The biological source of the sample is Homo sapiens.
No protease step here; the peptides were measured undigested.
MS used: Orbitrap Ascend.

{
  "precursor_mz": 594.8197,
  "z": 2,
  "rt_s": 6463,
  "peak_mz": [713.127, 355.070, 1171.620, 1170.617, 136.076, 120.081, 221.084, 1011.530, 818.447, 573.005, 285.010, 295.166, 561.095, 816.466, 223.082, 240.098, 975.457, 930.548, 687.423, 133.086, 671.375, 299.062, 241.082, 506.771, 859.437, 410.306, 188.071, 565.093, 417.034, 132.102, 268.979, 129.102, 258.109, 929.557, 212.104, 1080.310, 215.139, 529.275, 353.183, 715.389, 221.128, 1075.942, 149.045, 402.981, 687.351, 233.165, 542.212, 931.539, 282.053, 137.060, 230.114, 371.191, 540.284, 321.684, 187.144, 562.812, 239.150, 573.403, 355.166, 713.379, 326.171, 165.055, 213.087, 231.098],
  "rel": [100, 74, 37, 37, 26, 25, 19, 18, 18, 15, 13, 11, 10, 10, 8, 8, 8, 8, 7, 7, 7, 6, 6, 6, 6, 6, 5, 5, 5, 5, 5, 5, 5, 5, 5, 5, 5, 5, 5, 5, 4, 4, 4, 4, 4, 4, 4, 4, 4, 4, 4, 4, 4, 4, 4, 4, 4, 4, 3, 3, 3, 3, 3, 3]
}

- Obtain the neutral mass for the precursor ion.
  In daltons, 1187.625, from (m/z − 1.00728) × 2.

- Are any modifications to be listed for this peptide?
  No, there is none to report.

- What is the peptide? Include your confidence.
  QEIFKTFYL (almost certain, 99%)

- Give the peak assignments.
  immonium F at 120.08, y1 at 132.10, immonium Y at 136.08, a2 at 230.11, b2-H2O at 240.10, b2-NH3 at 241.08, b2 at 258.11, y2 at 295.17, b3-H2O at 353.18, b3 at 371.19, b8^2+ at 529.28, int(KTFY) at 540.28, y5 at 671.38, y6 at 818.45, y7 at 931.54

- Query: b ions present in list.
  b2, b3 and b8.

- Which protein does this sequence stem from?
  Cullin-4B (CUL4B, Q13620), residues 705 to 713.

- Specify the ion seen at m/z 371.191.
  The identity of the m/z 371.191 peak is b3: the first 3 residues (QEI), charge 1+.

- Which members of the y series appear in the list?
  y1, y2, y5, y6 and y7.